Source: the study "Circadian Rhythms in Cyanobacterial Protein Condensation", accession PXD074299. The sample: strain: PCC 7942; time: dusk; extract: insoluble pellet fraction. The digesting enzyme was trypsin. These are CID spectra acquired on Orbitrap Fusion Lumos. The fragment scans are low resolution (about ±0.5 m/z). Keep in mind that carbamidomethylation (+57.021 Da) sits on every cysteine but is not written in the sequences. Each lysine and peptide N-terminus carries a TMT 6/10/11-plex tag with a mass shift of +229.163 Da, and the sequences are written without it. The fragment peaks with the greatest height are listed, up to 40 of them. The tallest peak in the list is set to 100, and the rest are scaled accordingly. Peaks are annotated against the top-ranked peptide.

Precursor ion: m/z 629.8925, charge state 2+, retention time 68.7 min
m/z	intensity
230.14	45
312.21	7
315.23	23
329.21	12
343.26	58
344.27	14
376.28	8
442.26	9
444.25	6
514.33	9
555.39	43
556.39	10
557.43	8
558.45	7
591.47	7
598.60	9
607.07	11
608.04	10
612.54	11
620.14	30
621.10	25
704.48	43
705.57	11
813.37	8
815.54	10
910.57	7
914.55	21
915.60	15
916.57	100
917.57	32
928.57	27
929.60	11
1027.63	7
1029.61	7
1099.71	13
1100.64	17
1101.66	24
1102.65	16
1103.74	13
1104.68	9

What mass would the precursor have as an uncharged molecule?
Multiplying (m/z − 1.00728) by 2 gives a neutral mass of 1257.770 Da.

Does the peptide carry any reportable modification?
No, there is none to report.

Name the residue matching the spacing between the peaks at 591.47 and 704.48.
Here the gap is 113.01, a match for leucine or isoleucine (L/I) with its residue mass of 113.08.

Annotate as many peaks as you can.
376.28 y1 +K, 591.47 y3 +NT, 704.48 y4 +L, 916.57 y6 +PD, 343.26 b1 +L, 555.39 b3 +PD, 315.23 a1, 556.39 b3 M+1, 705.57 y4 M+1, 917.57 y6 M+1

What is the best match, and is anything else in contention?
LPDLNTK
Confidence: 85%

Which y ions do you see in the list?
y1, y3, y4 and y6.

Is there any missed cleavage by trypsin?
No, none.

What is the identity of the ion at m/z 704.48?
m/z 704.48: y4, the last 4 residues (LNTK), charge 1+.

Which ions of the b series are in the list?
b1 and b3.